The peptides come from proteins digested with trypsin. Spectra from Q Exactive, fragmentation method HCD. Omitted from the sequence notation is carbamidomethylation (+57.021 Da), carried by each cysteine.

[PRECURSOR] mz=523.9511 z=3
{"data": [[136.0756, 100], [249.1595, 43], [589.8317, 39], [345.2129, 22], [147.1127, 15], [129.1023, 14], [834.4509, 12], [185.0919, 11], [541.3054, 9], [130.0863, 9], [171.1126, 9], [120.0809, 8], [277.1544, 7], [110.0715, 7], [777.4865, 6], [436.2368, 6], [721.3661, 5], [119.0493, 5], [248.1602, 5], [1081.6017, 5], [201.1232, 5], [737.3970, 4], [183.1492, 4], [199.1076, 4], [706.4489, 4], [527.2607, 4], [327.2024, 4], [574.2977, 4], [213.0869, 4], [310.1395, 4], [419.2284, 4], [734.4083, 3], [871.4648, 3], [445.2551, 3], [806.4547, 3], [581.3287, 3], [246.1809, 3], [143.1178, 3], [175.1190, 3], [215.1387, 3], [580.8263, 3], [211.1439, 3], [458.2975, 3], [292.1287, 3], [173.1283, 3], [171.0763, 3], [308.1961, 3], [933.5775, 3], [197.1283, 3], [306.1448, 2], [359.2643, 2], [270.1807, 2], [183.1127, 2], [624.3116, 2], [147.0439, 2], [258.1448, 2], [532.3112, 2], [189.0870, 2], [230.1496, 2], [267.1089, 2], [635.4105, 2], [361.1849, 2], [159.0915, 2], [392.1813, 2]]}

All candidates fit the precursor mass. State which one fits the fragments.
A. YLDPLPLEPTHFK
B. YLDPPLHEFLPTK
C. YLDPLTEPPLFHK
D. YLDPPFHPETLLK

Answer: B
Counting the matched b and y ions gives 8 for A, 12 for B, 6 for C and 6 for D.

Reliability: 0.99
Peaks accounted for: {"147.1127": "y1", "248.1602": "y2", "345.2129": "y3", "458.2975": "y4", "734.4083": "y6", "871.4648": "y7", "436.2368": "y7^2", "1081.6017": "y9", "541.3054": "y9^2", "589.8317": "y10^2", "277.1544": "b2", "392.1813": "b3", "129.1023": "y1-H2O", "130.0863": "y1-NH3", "230.1496": "y2-H2O", "327.2024": "y3-H2O", "580.8263": "y10-H2O^2", "249.1595": "a2", "171.1126": "int PT-CO", "183.1492": "int PL-CO", "185.0919": "int DP-CO", "199.1076": "int PT", "211.1439": "int PL", "213.0869": "int DP", "267.1089": "int HE", "308.1961": "int PPL", "310.1395": "int DPP", "445.2551": "int PPLH", "527.2607": "int LHEF", "574.2977": "int PPLHE", "624.3116": "int PLHEF", "721.3661": "int PPLHEF", "737.3970": "int PLHEFL", "110.0715": "immonium H", "120.0809": "immonium F", "136.0756": "immonium Y", "581.3287": "y10-H2O^2 isotope"}